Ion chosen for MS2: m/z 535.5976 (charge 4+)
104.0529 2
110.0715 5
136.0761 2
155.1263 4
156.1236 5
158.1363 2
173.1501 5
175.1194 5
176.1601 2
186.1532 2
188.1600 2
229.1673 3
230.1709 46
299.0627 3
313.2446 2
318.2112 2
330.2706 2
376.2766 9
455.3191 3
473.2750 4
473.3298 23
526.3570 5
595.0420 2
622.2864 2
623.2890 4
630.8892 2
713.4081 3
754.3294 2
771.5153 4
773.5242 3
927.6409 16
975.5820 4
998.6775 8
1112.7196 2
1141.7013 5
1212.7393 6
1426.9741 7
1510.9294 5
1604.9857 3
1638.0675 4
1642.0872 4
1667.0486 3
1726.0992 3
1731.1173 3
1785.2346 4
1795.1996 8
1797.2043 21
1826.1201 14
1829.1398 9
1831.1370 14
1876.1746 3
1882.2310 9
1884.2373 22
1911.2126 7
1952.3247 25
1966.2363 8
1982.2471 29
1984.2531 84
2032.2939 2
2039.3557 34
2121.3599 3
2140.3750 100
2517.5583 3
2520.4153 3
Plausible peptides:
  [TMT6plex]-SPAK[Succinyl]AK[TMT6plex]APK[TMT6plex]PK[TMT6plex] (0.40)
Observed mass: 2138.361 Da
Fragment annotation: 376.2766 (y_1), 473.3298 (y_2), 927.6409 (y_4), 998.6775 (y_5), 1426.9741 (y_7), 713.4081 (b_4), 1141.7013 (b_6), 1212.7393 (b_7), 1667.0486 (b_9), 455.3191 (y_2-H2O), 1638.0675 (y_8-NH3), 230.1709 (intact tag)

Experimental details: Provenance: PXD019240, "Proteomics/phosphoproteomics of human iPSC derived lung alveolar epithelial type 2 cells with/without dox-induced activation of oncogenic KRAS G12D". Sample species: Homo sapiens. Sample conditions: strain: iPSC line with NKX2-1 GFP and SFTPC tdTomato reporters; material: iPSC-derived alveolar epithelial type 2 cells; genotype: doxycycline-inducible KRAS G12D in AAVS1; extract: whole proteome; tmt mix: doxycycline vs vehicle. The digest was prepared with trypsin. Instrument | Q Exactive HF-X. Note that fragments of known charge are reported as if singly charged.